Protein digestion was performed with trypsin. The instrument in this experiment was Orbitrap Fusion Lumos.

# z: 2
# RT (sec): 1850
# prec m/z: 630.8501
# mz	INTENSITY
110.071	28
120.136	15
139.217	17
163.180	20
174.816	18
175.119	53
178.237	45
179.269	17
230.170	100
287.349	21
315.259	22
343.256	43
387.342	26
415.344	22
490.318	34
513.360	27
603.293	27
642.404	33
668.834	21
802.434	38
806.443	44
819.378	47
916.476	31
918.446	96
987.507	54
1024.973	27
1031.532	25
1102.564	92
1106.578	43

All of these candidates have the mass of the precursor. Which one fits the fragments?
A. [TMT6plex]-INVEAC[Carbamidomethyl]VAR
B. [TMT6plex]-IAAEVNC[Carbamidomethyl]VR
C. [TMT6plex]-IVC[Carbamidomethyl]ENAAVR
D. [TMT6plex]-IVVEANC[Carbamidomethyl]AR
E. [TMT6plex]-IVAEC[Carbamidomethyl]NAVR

Choose E, [TMT6plex]-IVAEC[Carbamidomethyl]NAVR. Counting the matched b and y ions gives 4 for A, 4 for B, 6 for C, 4 for D and 9 for E.

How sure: confident, 99%
Matched peaks: 230.17 tag ion | 918.45 y8 | 987.51 b7 | 175.12 y1 | 819.38 y7 | 343.26 b1 | 802.43 b5 | 642.40 b4 | 916.48 b6 | 513.36 b3 | 315.26 a1